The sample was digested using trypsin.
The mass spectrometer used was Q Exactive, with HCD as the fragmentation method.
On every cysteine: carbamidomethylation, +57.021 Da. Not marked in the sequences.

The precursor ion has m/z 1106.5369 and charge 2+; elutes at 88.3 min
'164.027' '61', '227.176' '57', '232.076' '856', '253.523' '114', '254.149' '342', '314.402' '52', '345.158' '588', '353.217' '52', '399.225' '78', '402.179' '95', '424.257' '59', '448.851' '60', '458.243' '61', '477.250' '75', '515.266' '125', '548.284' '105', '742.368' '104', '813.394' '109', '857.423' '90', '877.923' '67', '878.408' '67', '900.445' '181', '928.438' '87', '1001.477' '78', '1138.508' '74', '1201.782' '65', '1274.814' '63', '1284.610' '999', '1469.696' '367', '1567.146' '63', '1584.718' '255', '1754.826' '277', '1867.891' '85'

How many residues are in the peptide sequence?
Residues: 22.

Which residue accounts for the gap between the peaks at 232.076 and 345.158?
The separation is 113.082, consistent with leucine or isoleucine (L/I) at residue mass 113.084.

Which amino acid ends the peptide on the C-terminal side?
Lysine, written K.

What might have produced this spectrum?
{"ACIIGLDGGAPWTSAGHACAVK": "almost certain"}

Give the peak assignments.
y4 477.250, y5 548.284, y7 742.368, y8 813.394, y9 900.445, y10 1001.477, y12 1284.610, y15 1469.696, y16 1584.718, y18 1754.826, y18²⁺ 877.923, y19 1867.891, b2 232.076, b3 345.158, b4 458.243, b5 515.266, b9 857.423, b10 928.438, int(II) 227.176, int(IGLD) 399.225, int(ACAV) 402.179